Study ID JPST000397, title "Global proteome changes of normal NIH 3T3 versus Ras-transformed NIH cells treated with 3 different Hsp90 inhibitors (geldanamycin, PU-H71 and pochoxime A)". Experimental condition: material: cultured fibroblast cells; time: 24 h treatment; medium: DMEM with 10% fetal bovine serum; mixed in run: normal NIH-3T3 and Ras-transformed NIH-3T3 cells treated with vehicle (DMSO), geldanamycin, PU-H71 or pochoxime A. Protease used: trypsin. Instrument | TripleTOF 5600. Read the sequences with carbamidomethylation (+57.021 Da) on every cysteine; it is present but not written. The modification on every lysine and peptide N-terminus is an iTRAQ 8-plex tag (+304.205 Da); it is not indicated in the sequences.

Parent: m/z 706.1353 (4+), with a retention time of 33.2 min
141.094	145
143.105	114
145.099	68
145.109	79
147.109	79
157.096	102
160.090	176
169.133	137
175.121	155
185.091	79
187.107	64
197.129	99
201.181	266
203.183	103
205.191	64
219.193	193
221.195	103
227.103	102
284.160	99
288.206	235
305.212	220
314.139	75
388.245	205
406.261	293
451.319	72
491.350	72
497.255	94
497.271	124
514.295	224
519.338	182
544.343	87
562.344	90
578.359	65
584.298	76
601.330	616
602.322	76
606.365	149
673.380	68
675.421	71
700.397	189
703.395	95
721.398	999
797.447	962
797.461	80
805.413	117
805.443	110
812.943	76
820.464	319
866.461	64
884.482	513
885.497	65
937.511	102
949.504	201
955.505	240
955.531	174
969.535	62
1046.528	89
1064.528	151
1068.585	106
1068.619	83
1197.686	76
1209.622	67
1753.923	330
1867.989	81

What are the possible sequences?
1. TLSDVEDQKELASPVSPELR (prob. 99%)

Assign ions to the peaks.
int(SP-CO) (157.096), int(PV-CO) (169.133), y1 (175.121), int(SP) (185.091), int(VS) (187.107), int(PV) (197.129), int(PE) (227.103), int(SPV) (284.160), y2 (288.206), tag ion (305.212), b1 (406.261), a2 (491.350), y4-NH3 (497.271), y4 (514.295), b2 (519.338), int(KE) (562.344), y5-NH3 (584.298), y5 (601.330), b3 (606.365), y6 (700.397), b4-H2O (703.395), b4 (721.398), y7 (797.447), b9²⁺ (812.943), b5 (820.464), y8-H2O (866.461), y8 (884.482), y9-H2O (937.511), b6 (949.504), y9 (955.531), b12²⁺ (969.535), b7-H2O (1046.528), b7 (1064.528), y10 (1068.619), b10 (1753.923)

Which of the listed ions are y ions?
y1, y2, y4, y5, y6, y7, y8, y9 and y10.

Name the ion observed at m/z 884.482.
m/z 884.482, ion y8, the last 8 residues (SPVSPELR), charge 1+.